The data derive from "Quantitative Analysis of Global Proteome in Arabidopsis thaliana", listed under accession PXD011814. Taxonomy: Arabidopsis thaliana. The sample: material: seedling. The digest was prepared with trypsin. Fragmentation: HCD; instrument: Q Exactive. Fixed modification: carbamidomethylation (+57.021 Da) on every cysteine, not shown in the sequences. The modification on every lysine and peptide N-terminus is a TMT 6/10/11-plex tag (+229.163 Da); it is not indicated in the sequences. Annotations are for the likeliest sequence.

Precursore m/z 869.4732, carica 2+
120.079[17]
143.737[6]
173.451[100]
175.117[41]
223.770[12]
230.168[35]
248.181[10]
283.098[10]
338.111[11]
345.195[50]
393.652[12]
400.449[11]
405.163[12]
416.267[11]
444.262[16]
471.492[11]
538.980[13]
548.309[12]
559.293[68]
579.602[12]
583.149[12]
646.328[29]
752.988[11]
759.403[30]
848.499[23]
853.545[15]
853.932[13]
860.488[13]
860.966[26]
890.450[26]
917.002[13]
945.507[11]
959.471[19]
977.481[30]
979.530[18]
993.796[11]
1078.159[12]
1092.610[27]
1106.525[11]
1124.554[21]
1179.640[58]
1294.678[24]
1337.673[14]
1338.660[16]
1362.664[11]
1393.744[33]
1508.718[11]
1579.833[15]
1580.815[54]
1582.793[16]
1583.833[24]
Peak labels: 175.117 y1 | 848.499 y7 | 979.530 y8 | 1092.610 y9 | 1179.640 y10 | 1294.678 y11 | 1393.744 y12 | 345.195 b1 | 444.262 b2 | 559.293 b3 | 646.328 b4 | 759.403 b5 | 890.450 b6 | 977.481 b7 | 1124.554 b8 | 1337.673 b10 | 959.471 b7-H2O | 1106.525 b8-H2O | 416.267 a2 | 860.966 prec-NH3^2+ | 120.079 immonium F | 230.168 cleaved tag
First choice: DVDSLMSFVNLLR, very strong
Mods: only the fixed ones; Molecular formula: C74[13C]4H129N18[15N]O23S; Calculated monoisotopic mass: 1736.9334 Da; Precursor mass error: -0.9 ppm; Matched intensity: 56%; Bond coverage: 10 of 12; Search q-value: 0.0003; Precursor neutral mass: 1736.932 Da; Order not fixed by the main ion series: V9-N10